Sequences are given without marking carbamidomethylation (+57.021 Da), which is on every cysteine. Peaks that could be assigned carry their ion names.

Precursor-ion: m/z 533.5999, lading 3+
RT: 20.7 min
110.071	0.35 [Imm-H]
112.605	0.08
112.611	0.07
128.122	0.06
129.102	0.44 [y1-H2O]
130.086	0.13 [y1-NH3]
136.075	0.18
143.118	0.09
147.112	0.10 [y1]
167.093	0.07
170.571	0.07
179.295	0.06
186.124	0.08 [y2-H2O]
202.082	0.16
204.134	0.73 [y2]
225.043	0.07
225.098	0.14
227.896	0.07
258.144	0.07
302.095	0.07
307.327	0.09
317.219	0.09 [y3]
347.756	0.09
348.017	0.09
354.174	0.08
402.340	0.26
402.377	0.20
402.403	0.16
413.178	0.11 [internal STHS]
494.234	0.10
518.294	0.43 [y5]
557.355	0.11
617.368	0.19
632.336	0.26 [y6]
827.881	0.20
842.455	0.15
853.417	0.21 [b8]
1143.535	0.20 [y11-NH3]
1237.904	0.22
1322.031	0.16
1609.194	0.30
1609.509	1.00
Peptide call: ISTHSVNNNNSNIGK, probability 90%
Modified residues: none
Calculated monoisotopic mass: 1597.7808 Da
Share of listed intensity explained: 40%
Cleavages seen: 6 of 14
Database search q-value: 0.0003
Order not shown by the fragments: I1-N8, S11-N12

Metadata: The sample derives from Schistosoma mansoni. Recorded for this sample: material: esophageal fragment of adult worm; time: adult, 45 days after mouse infection. enzyme=trypsin. The measurements were made on Q Exactive HF.